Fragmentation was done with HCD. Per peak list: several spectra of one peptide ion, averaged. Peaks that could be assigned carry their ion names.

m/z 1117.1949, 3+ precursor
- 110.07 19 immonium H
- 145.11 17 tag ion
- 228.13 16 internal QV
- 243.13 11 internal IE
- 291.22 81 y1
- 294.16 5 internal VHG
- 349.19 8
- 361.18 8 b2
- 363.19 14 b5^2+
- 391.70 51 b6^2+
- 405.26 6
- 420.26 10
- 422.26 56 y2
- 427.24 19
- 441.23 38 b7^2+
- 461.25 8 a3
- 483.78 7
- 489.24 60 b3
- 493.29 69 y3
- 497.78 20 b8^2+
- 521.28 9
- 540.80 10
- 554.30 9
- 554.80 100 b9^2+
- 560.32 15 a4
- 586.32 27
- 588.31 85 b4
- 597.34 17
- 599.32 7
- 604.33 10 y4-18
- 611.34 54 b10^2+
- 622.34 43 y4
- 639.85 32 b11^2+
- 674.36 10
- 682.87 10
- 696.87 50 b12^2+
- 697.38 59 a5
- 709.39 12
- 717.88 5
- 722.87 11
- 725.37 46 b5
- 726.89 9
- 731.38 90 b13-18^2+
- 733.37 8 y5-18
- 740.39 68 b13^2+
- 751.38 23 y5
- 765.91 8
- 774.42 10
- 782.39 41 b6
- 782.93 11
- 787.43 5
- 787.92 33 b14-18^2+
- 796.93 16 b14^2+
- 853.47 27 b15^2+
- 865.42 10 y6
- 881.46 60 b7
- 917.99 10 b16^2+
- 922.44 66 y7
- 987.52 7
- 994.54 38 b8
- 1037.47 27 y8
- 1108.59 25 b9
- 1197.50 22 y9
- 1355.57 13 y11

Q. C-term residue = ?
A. The residue is lysine (K).

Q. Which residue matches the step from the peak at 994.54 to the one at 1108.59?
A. They sit 114.05 apart, and that matches asparagine (N) (residue mass 114.04).

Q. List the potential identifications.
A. [+144.1021]-SEQVHGVINLGNSLIEC[+57.0215]SAC[+57.0215]DGNEEAMK[+144.1021]
Match confidence: confident

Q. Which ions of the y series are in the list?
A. y1, y2, y3, y4, y5, y6, y7, y8, y9 and y11.

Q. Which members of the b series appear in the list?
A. b2, b3, b4, b5, b6, b7, b8, b9, b10, b11, b12, b13, b14, b15 and b16.

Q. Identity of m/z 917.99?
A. Ion b16^2+ is the peak at m/z 917.99: the first 16 residues (SEQVHGVINLGNSLIE), charge 2+.